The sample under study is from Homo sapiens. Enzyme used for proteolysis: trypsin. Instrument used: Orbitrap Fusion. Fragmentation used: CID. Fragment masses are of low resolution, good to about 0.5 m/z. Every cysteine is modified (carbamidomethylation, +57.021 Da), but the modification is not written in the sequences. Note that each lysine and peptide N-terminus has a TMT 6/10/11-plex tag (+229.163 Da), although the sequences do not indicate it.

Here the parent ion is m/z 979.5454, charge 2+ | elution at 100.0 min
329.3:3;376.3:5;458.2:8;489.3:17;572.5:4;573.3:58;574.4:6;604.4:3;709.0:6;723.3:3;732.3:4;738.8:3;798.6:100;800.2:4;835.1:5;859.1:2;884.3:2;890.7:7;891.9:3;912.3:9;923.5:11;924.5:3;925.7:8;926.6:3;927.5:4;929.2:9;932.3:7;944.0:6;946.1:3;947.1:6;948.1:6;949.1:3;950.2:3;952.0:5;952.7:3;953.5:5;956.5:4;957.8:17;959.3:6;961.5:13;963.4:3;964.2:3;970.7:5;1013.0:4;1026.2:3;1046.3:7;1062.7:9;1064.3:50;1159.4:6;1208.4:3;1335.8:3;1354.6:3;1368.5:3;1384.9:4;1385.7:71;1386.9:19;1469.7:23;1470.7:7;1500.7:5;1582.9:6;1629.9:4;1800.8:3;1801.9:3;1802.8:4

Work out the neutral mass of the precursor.
It is 1957.076 Da, since (m/z − 1.00728) × 2 gives that value.

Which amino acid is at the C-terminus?
K = lysine.

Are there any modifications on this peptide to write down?
No, nothing to report.

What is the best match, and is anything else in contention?
VEDPEINSIQDIK - confident, 99%

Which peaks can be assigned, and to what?
329.3 → b1
376.3 → y1
458.2 → b2
489.3 → y2
573.3 → b3
574.4 → b3 isotope
604.4 → y3
732.3 → y4
912.3 → b6
1354.6 → b10
1385.7 → y10
1386.9 → y10 isotope
1469.7 → b11
1470.7 → b11 isotope
1500.7 → y11
1582.9 → b12
1629.9 → y12